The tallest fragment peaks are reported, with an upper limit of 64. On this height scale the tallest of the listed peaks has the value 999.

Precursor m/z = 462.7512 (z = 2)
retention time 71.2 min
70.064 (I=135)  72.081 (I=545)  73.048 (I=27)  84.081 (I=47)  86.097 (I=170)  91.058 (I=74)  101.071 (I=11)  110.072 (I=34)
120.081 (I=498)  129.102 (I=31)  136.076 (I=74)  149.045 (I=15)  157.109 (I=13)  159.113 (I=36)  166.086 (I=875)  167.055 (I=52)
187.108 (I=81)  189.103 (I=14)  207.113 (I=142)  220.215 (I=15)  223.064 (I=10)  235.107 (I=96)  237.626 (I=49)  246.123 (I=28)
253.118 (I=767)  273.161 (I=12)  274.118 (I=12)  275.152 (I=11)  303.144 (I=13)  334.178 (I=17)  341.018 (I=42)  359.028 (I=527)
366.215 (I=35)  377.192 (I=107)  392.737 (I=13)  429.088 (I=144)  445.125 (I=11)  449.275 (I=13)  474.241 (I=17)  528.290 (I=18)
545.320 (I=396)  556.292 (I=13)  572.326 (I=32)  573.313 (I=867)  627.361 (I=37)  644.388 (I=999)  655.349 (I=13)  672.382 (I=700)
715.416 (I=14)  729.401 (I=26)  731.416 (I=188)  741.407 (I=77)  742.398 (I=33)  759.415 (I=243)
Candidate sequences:
- RYGPVVSF (very strong)
Modified residues: none
Molecular formula: C44H65N11O11
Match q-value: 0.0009
Measured neutral mass: 923.488 Da
Order not fixed by the main ion series: R1-G3
Ion assignments: 70.064 = imm. P; 72.081 = imm. V; 120.081 = imm. F; 136.076 = imm. Y; 159.113 = internal VS-28; 166.086 = y(1); 187.108 = internal VS; 235.107 = y(2)-18; 237.626 = b(4)(2+); 253.118 = y(2); 303.144 = b(2)-17; 334.178 = y(3)-18; 377.192 = b(3); 474.241 = b(4); 545.320 = a(5); 556.292 = b(5)-17; 573.313 = b(5); 644.388 = a(6); 655.349 = b(6)-17; 672.382 = b(6); 731.416 = a(7); 741.407 = b(7)-18; 759.415 = b(7)

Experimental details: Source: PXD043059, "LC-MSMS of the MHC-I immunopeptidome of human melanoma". Sample origin: Homo sapiens. Conditions of this sample: extract: MHC class I immunoprecipitated peptides. Undigested sample; no protease applied. Acquired on orbitrap.